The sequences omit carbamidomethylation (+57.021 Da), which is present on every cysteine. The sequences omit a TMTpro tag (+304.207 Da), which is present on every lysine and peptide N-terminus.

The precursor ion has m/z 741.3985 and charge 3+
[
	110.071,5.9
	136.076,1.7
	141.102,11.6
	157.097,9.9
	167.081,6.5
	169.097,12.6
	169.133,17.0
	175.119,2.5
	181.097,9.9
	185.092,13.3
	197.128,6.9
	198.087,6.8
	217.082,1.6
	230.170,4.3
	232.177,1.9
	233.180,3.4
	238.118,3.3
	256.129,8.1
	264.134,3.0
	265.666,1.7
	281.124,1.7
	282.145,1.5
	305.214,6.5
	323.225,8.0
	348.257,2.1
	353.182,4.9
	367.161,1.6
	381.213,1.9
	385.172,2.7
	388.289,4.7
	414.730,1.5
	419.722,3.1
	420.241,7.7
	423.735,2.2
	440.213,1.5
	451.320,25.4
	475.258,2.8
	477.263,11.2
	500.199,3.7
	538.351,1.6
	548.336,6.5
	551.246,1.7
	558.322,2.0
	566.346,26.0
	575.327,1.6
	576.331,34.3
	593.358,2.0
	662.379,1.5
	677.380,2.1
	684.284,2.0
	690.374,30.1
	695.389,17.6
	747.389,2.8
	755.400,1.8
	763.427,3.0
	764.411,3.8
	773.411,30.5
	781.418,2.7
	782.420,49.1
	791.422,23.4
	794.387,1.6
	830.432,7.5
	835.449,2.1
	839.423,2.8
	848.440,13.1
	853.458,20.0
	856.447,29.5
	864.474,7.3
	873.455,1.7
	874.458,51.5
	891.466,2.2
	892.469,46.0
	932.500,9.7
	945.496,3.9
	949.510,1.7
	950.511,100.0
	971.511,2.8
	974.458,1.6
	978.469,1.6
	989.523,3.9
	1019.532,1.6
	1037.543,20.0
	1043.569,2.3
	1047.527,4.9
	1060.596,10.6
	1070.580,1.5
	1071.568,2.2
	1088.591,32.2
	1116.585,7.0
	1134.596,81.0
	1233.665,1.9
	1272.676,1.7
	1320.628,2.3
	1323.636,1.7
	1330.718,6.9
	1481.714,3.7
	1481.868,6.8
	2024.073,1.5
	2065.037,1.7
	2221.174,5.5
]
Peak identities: y(1) (451.32); y(2) (566.35); y(3) (695.39); y(4) (782.42); y(5) (853.46); y(6) (950.51); y(7) (1037.54); y(8) (1134.60); y(9) (1233.67); y(10) (1330.72); b(1) (420.24); b(2) (477.26); b(3) (576.33); b(4) (690.37); b(5) (791.42); b(6) (892.47); b(7) (989.52); b(8) (1088.59); b(10) (1272.68); y(3)-H2O (677.38); y(4)-H2O (764.41); y(5)-H2O (835.45); y(6)-H2O (932.50); y(7)-H2O (1019.53); y(8)-H2O (1116.59); b(3)-H2O (558.32); b(5)-H2O (773.41); b(6)-H2O (874.46); b(7)-H2O (971.51); b(8)-H2O (1070.58); b(8)-NH3 (1071.57); a(3) (548.34); a(4) (662.38); a(5) (763.43); a(6) (864.47); a(8) (1060.60); int. PA-CO (141.10); int. GV (157.10); int. PS-H2O (167.08); int. PA (169.10); int. PV-CO (169.13); int. PS (185.09); int. PV (197.13); int. SE (217.08); int. SPA-H2O (238.12); int. SPA (256.13); int. PSP-H2O (264.13); int. PSP (282.15); int. PSPA (353.18); int. PVPS (381.21); int. PASE (385.17); int. PSPAS (440.21); int. PASED (500.20); tag ion (305.21)
Plausible peptides:
1. DGVNTTPVPSPASEDK (almost certain)
Modifications: only the fixed ones
Chemical formula: C83[13C]14H158N20[15N]4O34
Monoisotopic mass: 2221.1723 Da
Backbone bonds with an ion: 15 of 15
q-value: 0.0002
Precursor neutral mass: 2221.174 Da
Residues whose order the peaks leave open: none

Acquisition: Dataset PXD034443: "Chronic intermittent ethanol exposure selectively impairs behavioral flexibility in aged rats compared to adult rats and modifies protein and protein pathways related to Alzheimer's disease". The sample derives from Rattus norvegicus. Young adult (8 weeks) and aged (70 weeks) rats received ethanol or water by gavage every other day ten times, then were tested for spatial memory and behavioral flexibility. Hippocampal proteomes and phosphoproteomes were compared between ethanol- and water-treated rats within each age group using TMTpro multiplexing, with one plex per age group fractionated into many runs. Recorded for this sample: material: hippocampus; time: aged (70 weeks old at start); tmt mix: ethanol gavage and water gavage rats; fraction: 16. Proteins were proteolysed with trypsin. The mass spectrometer used for acquisition was Q Exactive HF.